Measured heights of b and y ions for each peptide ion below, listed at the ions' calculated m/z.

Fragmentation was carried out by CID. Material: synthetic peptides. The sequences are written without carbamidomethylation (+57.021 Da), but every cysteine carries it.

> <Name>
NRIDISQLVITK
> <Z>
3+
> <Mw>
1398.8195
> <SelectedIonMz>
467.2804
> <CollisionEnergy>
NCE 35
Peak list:
x=136.079 y=9 [b2++] | x=147.113 y=88 [y1] | x=181.126 y=16 [y3++] | x=248.160 y=220 [y2] | x=250.135 y=49 [b4++]
x=271.151 y=32 [b2] | x=287.202 y=93 [y5++] | x=306.677 y=87 [b5++] | x=350.193 y=718 [b6++] | x=351.231 y=249 [y6++]
x=361.245 y=626 [y3] | x=384.235 y=47 [b3] | x=394.747 y=479 [y7++] | x=414.222 y=602 [b7++] | x=451.289 y=79 [y8++]
x=460.313 y=790 [y4] | x=470.764 y=82 [b8++] | x=499.262 y=269 [b4] | x=520.298 y=832 [b9++] | x=565.345 y=64 [y10++]
x=573.397 y=999 [y5] | x=576.840 y=317 [b10++] | x=612.346 y=627 [b5] | x=627.364 y=537 [b11++] | x=643.396 y=20 [y11++]
x=699.378 y=163 [b6] | x=701.456 y=474 [y6] | x=788.488 y=173 [y7] | x=827.437 y=208 [b7] | x=901.572 y=4 [y8]
x=940.521 y=26 [b8] | x=1039.589 y=17 [b9]
END

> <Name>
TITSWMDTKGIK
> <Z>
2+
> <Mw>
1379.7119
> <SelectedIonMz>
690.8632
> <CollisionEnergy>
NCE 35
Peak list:
x=215.139 y=77 [b2] | x=260.197 y=37 [y2] | x=316.187 y=37 [b3] | x=317.218 y=62 [y3] | x=331.198 y=6 [y6++]
x=396.718 y=34 [y7++] | x=403.219 y=28 [b4] | x=445.313 y=72 [y4] | x=489.758 y=169 [y8++] | x=533.273 y=99 [y9++]
x=546.361 y=141 [y5] | x=561.268 y=76 [b10++] | x=583.797 y=999 [y10++] | x=589.298 y=90 [b5] | x=640.339 y=141 [y11++]
x=661.388 y=184 [y6] | x=720.339 y=9 [b6] | x=792.428 y=382 [y7] | x=835.365 y=49 [b7] | x=936.413 y=17 [b8]
x=978.508 y=261 [y8] | x=1064.508 y=26 [b9] | x=1065.540 y=227 [y9] | x=1121.530 y=40 [b10] | x=1166.587 y=453 [y10]
x=1234.614 y=128 [b11]
END

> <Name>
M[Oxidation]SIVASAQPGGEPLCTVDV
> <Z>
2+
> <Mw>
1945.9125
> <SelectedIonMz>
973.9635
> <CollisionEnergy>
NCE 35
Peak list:
x=332.182 y=6 [y3] | x=348.159 y=19 [b3] | x=433.229 y=10 [y4] | x=447.227 y=40 [b4] | x=518.264 y=39 [b5]
x=593.260 y=24 [y5] | x=605.296 y=16 [b6] | x=676.333 y=79 [b7] | x=706.344 y=2 [y6] | x=803.397 y=250 [y7]
x=804.392 y=641 [b8] | x=901.445 y=21 [b9] | x=932.439 y=44 [y8] | x=958.466 y=32 [b10] | x=989.461 y=5 [y9]
x=1015.488 y=28 [b11] | x=1046.482 y=15 [y10] | x=1143.535 y=999 [y11] | x=1144.530 y=367 [b12] | x=1241.583 y=2 [b13]
x=1271.594 y=175 [y12] | x=1342.631 y=45 [y13] | x=1354.667 y=59 [b14] | x=1429.663 y=109 [y14] | x=1500.700 y=97 [y15]
x=1514.698 y=45 [b15] | x=1599.768 y=21 [y16] | x=1615.745 y=15 [b16] | x=1714.814 y=4 [b17]
END

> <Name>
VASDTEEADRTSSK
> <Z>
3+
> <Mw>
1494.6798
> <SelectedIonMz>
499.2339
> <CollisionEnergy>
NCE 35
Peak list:
x=147.113 y=1 [y1] | x=171.113 y=50 [b2] | x=234.145 y=1 [y2] | x=258.145 y=3 [b3] | x=289.666 y=6 [y5++]
x=321.177 y=1 [y3] | x=373.172 y=4 [b4] | x=382.698 y=7 [y7++] | x=422.225 y=2 [y4] | x=447.220 y=8 [y8++]
x=474.219 y=2 [b5] | x=511.741 y=5 [y9++] | x=562.265 y=35 [y10++] | x=578.326 y=4 [y5] | x=603.262 y=1 [b6]
x=619.778 y=36 [y11++] | x=631.778 y=3 [b12++] | x=663.294 y=999 [y12++] | x=693.353 y=1 [y6] | x=698.813 y=251 [y13++]
x=732.305 y=1 [b7] | x=764.390 y=1 [y7] | x=803.342 y=1 [b8] | x=918.369 y=1 [b9]
END

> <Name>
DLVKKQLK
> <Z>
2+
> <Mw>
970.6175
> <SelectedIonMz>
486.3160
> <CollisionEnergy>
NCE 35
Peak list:
x=147.113 y=134 [y1] | x=229.118 y=507 [b2] | x=260.197 y=130 [y2] | x=328.187 y=178 [b3] | x=372.261 y=582 [y6++]
x=388.255 y=183 [y3] | x=413.263 y=225 [b7++] | x=428.803 y=999 [y7++] | x=456.282 y=454 [b4] | x=516.350 y=365 [y4]
x=584.377 y=201 [b5] | x=644.445 y=676 [y5] | x=712.435 y=196 [b6] | x=743.514 y=370 [y6] | x=825.519 y=584 [b7]
x=856.598 y=6 [y7]
END

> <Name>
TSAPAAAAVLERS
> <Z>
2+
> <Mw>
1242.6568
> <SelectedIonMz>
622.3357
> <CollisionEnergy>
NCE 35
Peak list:
x=189.087 y=7 [b2] | x=260.124 y=31 [b3] | x=262.151 y=66 [y2] | x=357.177 y=8 [b4] | x=373.214 y=11 [y7++]
x=391.194 y=171 [y3] | x=428.214 y=27 [b5] | x=444.251 y=2 [y9++] | x=492.777 y=999 [y10++] | x=499.251 y=71 [b6]
x=504.278 y=310 [y4] | x=528.296 y=560 [y11++] | x=569.814 y=649 [b12++] | x=570.288 y=448 [b7] | x=603.346 y=157 [y5]
x=641.325 y=58 [b8] | x=674.383 y=257 [y6] | x=740.394 y=113 [b9] | x=745.420 y=271 [y7] | x=816.457 y=140 [y8]
x=853.478 y=70 [b10] | x=887.495 y=48 [y9] | x=982.520 y=44 [b11] | x=984.547 y=538 [y10] | x=1055.584 y=70 [y11]
x=1138.621 y=5 [b12] | x=1142.616 y=2 [y12]
END

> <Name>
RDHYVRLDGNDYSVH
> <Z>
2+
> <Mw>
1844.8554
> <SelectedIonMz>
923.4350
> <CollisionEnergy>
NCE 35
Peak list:
x=272.135 y=121 [b2] | x=342.177 y=13 [y3] | x=409.194 y=20 [b3] | x=470.759 y=20 [b7++] | x=505.241 y=256 [y4]
x=528.273 y=289 [b8++] | x=556.783 y=11 [b9++] | x=572.258 y=16 [b4] | x=588.276 y=4 [y10++] | x=613.805 y=46 [b10++]
x=620.267 y=25 [y5] | x=671.318 y=999 [b11++] | x=671.326 y=999 [b5] | x=719.341 y=18 [y12++] | x=734.310 y=24 [y6]
x=752.850 y=63 [b12++] | x=787.871 y=156 [y13++] | x=791.332 y=886 [y7] | x=796.366 y=132 [b13++] | x=827.427 y=87 [b6]
x=845.900 y=812 [b14++] | x=906.359 y=205 [y8] | x=940.511 y=29 [b7] | x=1019.443 y=44 [y9] | x=1055.538 y=812 [b8]
x=1112.560 y=26 [b9] | x=1175.544 y=38 [y10] | x=1226.603 y=30 [b10] | x=1274.612 y=8 [y11] | x=1341.629 y=266 [b11]
x=1437.676 y=122 [y12] | x=1504.693 y=2 [b12] | x=1574.735 y=444 [y13] | x=1689.762 y=15 [y14] | x=1690.793 y=9 [b14]
END

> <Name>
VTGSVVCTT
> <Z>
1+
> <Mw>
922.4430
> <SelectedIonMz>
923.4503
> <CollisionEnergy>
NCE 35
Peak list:
x=345.177 y=112 [b4] | x=381.144 y=368 [y3] | x=444.245 y=465 [b5] | x=480.212 y=417 [y4] | x=543.314 y=999 [b6]
x=579.281 y=112 [y5] | x=666.313 y=65 [y6] | x=703.344 y=724 [b7] | x=723.334 y=365 [y7] | x=804.392 y=771 [b8]
x=824.382 y=67 [y8]
END

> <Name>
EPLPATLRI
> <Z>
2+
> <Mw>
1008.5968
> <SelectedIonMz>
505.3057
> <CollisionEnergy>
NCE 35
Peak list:
x=227.103 y=5 [b2] | x=287.190 y=2 [y5++] | x=288.203 y=246 [y2] | x=335.716 y=999 [y6++] | x=340.187 y=24 [b3]
x=392.258 y=416 [y7++] | x=401.287 y=206 [y3] | x=437.239 y=3 [b4] | x=439.758 y=36 [b8++] | x=440.784 y=22 [y8++]
x=502.335 y=4 [y4] | x=573.372 y=142 [y5] | x=609.324 y=2 [b6] | x=670.425 y=623 [y6] | x=722.408 y=2 [b7]
x=783.509 y=29 [y7] | x=878.509 y=7 [b8] | x=880.561 y=1 [y8]
END

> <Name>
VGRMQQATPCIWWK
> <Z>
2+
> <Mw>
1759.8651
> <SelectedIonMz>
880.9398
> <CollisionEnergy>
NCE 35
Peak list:
x=313.198 y=50 [b3] | x=333.192 y=223 [y2] | x=386.200 y=6 [b7++] | x=436.724 y=13 [b8++] | x=444.239 y=45 [b4]
x=485.250 y=126 [b9++] | x=519.271 y=358 [y3] | x=531.266 y=28 [y8++] | x=565.266 y=39 [b10++] | x=572.297 y=85 [b5]
x=595.295 y=11 [y9++] | x=621.808 y=76 [b11++] | x=632.355 y=85 [y4] | x=659.324 y=33 [y10++] | x=700.356 y=144 [b6]
x=724.844 y=19 [y11++] | x=771.393 y=237 [b7] | x=792.386 y=62 [y5] | x=802.895 y=42 [y12++] | x=807.887 y=249 [b13++]
x=872.441 y=999 [b8] | x=889.439 y=346 [y6] | x=969.493 y=11 [b9] | x=990.487 y=184 [y7] | x=1061.524 y=96 [y8]
x=1129.524 y=106 [b10] | x=1189.582 y=31 [y9] | x=1242.608 y=692 [b11] | x=1317.641 y=20 [y10] | x=1428.688 y=696 [b12]
x=1448.681 y=27 [y11] | x=1614.767 y=129 [b13] | x=1661.804 y=1 [y13]
END

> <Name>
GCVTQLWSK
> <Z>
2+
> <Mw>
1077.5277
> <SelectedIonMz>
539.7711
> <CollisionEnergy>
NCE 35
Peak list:
x=218.059 y=240 [b2] | x=234.145 y=191 [y2] | x=267.158 y=1 [y4++] | x=317.128 y=195 [b3] | x=331.187 y=1 [y5++]
x=418.175 y=96 [b4] | x=420.224 y=308 [y3] | x=431.245 y=18 [y7++] | x=511.260 y=72 [y8++] | x=533.308 y=195 [y4]
x=546.234 y=20 [b5] | x=659.318 y=204 [b6] | x=661.367 y=203 [y5] | x=762.414 y=999 [y6] | x=845.397 y=308 [b7]
x=861.483 y=666 [y7] | x=932.429 y=91 [b8] | x=1021.514 y=1 [y8]
END